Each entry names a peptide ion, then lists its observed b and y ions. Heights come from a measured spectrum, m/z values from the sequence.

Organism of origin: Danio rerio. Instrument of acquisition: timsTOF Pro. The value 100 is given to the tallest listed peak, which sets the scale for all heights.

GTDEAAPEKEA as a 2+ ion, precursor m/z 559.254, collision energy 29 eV
219.098	18	y2
347.193	95	y3
403.146	71	b4
474.183	51	b5
476.235	90	y4
545.220	100	b6
573.288	16	y5
642.273	49	b7
644.325	34	y6
715.362	79	y7
771.316	77	b8
844.405	84	y8
899.411	46	b9
959.432	39	y9

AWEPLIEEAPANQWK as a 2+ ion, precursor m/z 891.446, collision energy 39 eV
258.124	21	b2
387.166	12	b3
461.251	29	y3
484.219	35	b4
575.294	40	y4
597.303	29	b5
710.387	31	b6
743.383	100	y6
814.421	15	y7
839.430	35	b7
943.463	11	y8
968.472	25	b8
1072.506	21	y9

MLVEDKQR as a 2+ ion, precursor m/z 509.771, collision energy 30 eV
245.132	31	b2
303.178	14	y2
344.200	11	b3
431.272	44	y3
473.243	6	b4
546.299	47	y4
588.270	18	b5
675.342	100	y5
716.365	14	b6
774.410	77	y6
887.495	18	y7

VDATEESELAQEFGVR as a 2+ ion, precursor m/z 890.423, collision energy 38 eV
215.103	19	b2
274.187	47	y2
286.140	29	b3
331.209	73	y3
387.187	28	b4
478.277	62	y4
516.230	57	b5
607.320	54	y5
645.273	21	b6
732.305	7	b7
735.378	19	y6
806.416	100	y7
861.347	18	b8
919.500	7	y8
974.431	3	b9
1045.468	14	b10
1048.542	3	y9
1135.574	13	y10
1173.527	10	b11
1264.617	6	y11
1302.570	3	b12
1393.659	4	y12
1449.638	15	b13
1494.707	9	y13
1565.744	7	y14
1605.728	6	b15

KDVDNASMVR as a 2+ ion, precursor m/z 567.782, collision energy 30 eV
244.129	60	b2
274.187	47	y2
343.198	42	b3
405.228	18	y3
458.225	64	b4
492.260	91	y4
563.297	42	y5
572.267	33	b5
643.305	23	b6
677.340	65	y6
730.337	9	b7
792.367	50	y7
861.377	16	b8
891.435	100	y8
960.445	16	b9
1006.462	30	y9

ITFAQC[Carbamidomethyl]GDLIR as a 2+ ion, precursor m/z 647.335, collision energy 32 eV
215.139	20	b2
288.203	34	y2
362.207	8	b3
401.287	14	y3
433.245	6	b4
516.314	20	y4
561.303	17	b5
573.336	56	y5
733.366	100	y6
778.355	14	b7
861.425	49	y7
893.382	9	b8
932.462	55	y8
1079.530	40	y9
1180.578	19	y10

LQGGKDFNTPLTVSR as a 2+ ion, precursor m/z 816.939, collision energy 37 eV
242.150	20	b2
262.151	42	y2
299.171	62	b3
356.193	9	b4
361.219	52	y3
462.267	67	y4
484.288	30	b5
575.351	27	y5
599.315	69	b6
672.404	100	y6
746.383	10	b7
773.452	47	y7
860.426	8	b8
887.495	8	y8
961.474	50	b9
1034.563	43	y9
1149.590	20	y10
1171.611	27	b11
1277.685	20	y11
1391.728	24	y13